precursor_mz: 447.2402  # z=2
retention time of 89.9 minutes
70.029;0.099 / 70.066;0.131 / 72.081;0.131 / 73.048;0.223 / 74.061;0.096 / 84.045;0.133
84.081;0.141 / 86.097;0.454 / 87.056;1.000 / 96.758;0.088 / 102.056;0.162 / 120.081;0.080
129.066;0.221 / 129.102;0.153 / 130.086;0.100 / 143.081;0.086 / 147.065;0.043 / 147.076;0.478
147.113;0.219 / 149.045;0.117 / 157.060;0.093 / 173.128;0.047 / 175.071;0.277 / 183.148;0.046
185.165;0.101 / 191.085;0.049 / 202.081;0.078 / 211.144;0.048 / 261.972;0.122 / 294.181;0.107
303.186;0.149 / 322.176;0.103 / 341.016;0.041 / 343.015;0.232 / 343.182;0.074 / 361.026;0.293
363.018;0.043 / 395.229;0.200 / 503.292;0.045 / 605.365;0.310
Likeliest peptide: SSNPITFK [99%]
Molecular formula: C40H64N10O13
Error: +0.5 ppm
Protein: Dolichyl-diphosphooligosaccharide--protein glycosyltransferase 48 kDa subunit (TRIADDRAFT_37905, B3S0A3)
Residues: 356-363
Assignments:
y1	147.113
y2	294.181
y3	395.229
y5	605.365
y5^2	303.186
b2	175.071
y1-H2O	129.102
y1-NH3	130.086
b2-H2O	157.060
a2	147.076
Imm-P	70.066
Imm-T	74.061
Imm-K-NH3	84.081
Imm-L/I	86.097
Imm-N	87.056
Imm-F	120.081

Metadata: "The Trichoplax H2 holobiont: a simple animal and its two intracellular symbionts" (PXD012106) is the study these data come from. The specimen is from Trichoplax sp. H2. The sample: material: whole animals. Protein digestion was performed with trypsin. The peptide ions were fragmented by HCD; the mass spectrometer was Q Exactive.